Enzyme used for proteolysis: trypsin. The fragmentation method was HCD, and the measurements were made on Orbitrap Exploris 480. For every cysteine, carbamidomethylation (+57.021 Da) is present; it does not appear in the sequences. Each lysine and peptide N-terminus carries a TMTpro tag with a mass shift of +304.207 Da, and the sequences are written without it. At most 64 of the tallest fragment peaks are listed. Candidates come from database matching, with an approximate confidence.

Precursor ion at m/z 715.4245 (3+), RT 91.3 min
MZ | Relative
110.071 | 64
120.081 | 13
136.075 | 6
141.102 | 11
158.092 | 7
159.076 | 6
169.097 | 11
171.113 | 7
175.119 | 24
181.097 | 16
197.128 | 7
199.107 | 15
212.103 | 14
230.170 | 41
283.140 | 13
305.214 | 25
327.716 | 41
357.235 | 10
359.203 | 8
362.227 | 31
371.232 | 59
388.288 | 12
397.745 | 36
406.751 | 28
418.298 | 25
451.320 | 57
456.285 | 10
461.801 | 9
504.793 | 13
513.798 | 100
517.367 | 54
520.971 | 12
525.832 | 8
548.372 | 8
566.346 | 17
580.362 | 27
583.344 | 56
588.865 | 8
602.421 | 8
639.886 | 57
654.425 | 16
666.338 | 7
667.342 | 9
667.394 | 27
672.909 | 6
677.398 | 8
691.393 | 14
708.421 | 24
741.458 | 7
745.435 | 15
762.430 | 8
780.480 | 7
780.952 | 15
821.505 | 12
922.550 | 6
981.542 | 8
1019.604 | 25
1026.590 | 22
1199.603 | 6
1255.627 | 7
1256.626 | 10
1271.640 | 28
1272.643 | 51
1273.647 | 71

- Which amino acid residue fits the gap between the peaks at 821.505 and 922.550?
  Gap 101.045: threonine (T), residue mass 101.048.

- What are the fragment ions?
  451.320 y1 +K, 580.362 y2 +E, 708.421 y3 +Q, 821.505 y4 +I, 922.550 y5 +T, 1019.604 y6 +P, 418.298 b1 +L, 517.367 b2 +V, 654.425 b3 +H, 327.716 b3++, 741.458 b4 +S, 371.232 b4++, 406.751 b5++ +A, 456.285 b6++ +V, 1026.590 b7 +D, 513.798 b7++, 691.393 y3-NH3, 362.227 b4-H2O++, 397.745 b5-H2O++, 504.793 b7-H2O++, 159.076 SA internal, 171.113 AV internal, 181.097 PT-H2O internal, 197.128 VP internal, 199.107 PT internal, 110.071 imm H, 305.214 intact tag

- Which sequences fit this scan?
  LVHSAVDVPTIQEK (confidence 99%)

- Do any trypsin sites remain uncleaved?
  No, none.

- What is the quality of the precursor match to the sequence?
  The theoretical m/z is 715.4239, which gives an error of +0.9 ppm.